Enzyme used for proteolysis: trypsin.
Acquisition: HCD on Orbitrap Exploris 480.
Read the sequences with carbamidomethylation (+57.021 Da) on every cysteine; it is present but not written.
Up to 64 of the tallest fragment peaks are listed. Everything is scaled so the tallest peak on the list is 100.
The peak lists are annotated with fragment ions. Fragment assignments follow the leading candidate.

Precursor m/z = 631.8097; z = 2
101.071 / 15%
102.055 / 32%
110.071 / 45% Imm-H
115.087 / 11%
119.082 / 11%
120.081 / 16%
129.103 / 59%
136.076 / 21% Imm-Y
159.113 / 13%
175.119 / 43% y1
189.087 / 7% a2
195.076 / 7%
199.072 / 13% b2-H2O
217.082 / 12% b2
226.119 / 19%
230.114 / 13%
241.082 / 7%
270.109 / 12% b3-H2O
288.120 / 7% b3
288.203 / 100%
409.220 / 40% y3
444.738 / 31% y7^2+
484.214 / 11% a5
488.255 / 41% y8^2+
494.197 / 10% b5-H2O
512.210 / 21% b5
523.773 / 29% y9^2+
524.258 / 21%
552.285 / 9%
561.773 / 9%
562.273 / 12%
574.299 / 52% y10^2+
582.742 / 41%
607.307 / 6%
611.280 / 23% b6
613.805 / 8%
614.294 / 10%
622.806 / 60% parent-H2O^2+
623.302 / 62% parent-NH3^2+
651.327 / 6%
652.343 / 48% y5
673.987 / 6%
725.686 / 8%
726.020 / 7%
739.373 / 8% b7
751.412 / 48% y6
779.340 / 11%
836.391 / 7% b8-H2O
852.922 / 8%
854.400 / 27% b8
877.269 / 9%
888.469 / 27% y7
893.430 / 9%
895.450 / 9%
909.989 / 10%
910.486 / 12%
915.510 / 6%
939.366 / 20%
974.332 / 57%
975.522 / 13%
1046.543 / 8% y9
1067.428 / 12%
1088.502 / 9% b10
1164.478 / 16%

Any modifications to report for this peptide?
No modifications to list.

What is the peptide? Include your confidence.
  DTASHVKDYAR | 99%

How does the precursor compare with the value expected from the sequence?
That is an error of -0.2 ppm, since the calculated m/z is 631.8098.

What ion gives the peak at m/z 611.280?
m/z 611.280 is due to b6, that is, the first 6 residues (DTASHV), charge 1+.

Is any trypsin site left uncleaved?
Count: 1. Location: after K7.

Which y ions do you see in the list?
y1, y3, y5, y6, y7, y8, y9 and y10.